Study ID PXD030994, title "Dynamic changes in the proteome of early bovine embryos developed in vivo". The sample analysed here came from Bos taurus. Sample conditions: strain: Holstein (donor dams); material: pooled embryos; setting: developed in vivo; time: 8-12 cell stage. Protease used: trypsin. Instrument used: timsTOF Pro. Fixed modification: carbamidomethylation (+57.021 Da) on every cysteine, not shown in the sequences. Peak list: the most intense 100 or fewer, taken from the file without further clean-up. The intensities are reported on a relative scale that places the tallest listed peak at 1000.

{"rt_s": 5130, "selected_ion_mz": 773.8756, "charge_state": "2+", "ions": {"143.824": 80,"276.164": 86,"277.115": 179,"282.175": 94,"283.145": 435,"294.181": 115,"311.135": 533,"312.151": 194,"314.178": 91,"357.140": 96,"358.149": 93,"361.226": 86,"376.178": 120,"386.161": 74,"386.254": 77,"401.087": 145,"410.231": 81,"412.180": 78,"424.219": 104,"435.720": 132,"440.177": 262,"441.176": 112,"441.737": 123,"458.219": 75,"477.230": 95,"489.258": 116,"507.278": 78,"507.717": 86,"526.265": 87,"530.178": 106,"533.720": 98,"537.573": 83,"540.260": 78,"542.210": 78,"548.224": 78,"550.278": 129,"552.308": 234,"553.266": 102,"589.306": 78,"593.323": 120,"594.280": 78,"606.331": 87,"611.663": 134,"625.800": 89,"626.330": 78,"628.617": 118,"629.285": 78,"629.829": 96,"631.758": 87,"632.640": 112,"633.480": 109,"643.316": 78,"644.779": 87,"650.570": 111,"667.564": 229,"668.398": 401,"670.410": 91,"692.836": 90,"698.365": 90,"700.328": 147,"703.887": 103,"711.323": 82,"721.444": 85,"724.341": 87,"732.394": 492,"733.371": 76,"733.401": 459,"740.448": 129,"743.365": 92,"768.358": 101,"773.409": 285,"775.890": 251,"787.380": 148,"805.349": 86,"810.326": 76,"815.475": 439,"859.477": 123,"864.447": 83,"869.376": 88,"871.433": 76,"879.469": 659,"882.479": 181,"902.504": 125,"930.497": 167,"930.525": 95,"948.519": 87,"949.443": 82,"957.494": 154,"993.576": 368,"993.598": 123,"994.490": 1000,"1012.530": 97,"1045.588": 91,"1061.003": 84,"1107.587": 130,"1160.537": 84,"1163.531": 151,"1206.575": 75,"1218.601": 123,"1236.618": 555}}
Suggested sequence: YFEIDFPM(ox)IVTR
Match probability: 0.99
Other possibilities: none
Precursor error: -11.1 ppm
Matched intensity: 39%
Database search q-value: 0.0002
Source protein: Leucine carboxyl methyltransferase 1 (LCMT1, Q3T0H0)
Residues: 116-127
Residues whose order the peaks leave open: Y1-F2, P7-V10, T11-R12
Assignments: 276.164 = y(2) +TR, 732.394 = y(6), 879.469 = y(7) +F, 994.490 = y(8) +D, 1107.587 = y(9) +I, 1236.618 = y(10) +E, 311.135 = b(2) +YF, 440.177 = b(3) +E, 553.266 = b(4) +I, 668.398 = y(6)-CH4SO, 815.475 = y(7)-CH4SO, 930.497 = y(8)-CH4SO, 1218.601 = y(10)-H2O, 283.145 = a(2), 412.180 = a(3), 733.401 = y(6) isotope